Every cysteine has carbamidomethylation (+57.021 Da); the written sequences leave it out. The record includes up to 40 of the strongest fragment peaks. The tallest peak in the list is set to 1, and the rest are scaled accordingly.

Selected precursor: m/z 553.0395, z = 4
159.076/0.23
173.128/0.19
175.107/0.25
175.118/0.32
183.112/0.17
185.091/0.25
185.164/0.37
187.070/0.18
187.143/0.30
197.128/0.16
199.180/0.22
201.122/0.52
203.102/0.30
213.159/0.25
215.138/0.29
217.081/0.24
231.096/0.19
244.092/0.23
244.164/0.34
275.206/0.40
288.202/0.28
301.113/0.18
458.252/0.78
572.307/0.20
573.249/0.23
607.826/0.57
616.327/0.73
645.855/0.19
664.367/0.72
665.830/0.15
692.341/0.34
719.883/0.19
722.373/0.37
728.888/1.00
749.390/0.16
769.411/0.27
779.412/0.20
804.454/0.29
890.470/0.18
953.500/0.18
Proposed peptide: LSEDQVTEQLLTHVPEDKK
Confidence in the match: 0.90
Mods: none; Calculated monoisotopic mass: 2208.1274 Da; Precursor error: +0.7 ppm; Matched intensity: 23%; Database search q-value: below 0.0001; Precursor neutral mass: 2208.129 Da; Residues the ladder does not order: L1-S2, E3-Q5, T7-L11, T12-V14, P15-D17
Fragment ions:
159.076/0.23 [n/a]
173.128/0.19 [a2+]
175.107/0.25 [n/a]
175.118/0.32 [n/a]
183.112/0.17 [b2-H2O+]
185.091/0.25 [n/a]
185.164/0.37 [n/a]
187.070/0.18 [n/a]
187.143/0.30 [n/a]
197.128/0.16 [n/a]
199.180/0.22 [n/a]
201.122/0.52 [b2+]
203.102/0.30 [n/a]
213.159/0.25 [n/a]
215.138/0.29 [n/a]
217.081/0.24 [n/a]
231.096/0.19 [n/a]
244.092/0.23 [n/a]
244.164/0.34 [n/a]
275.206/0.40 [y2+]
288.202/0.28 [n/a]
301.113/0.18 [n/a]
458.252/0.78 [n/a]
572.307/0.20 [n/a]
573.249/0.23 [b5+]
607.826/0.57 [n/a]
616.327/0.73 [y5+]
645.855/0.19 [y11-NH3++]
664.367/0.72 [n/a]
665.830/0.15 [n/a]
692.341/0.34 [n/a]
719.883/0.19 [n/a]
722.373/0.37 [n/a]
728.888/1.00 [n/a]
749.390/0.16 [n/a]
769.411/0.27 [y13++]
779.412/0.20 [n/a]
804.454/0.29 [n/a]
890.470/0.18 [n/a]
953.500/0.18 [y8+]

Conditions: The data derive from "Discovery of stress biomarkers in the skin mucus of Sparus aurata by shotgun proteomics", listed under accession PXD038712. In terms of species, the sample is from Sparus aurata. Sample conditions: material: skin mucus; treatment: hypoxia. Cleaved with trypsin. The measurements were made on Q Exactive.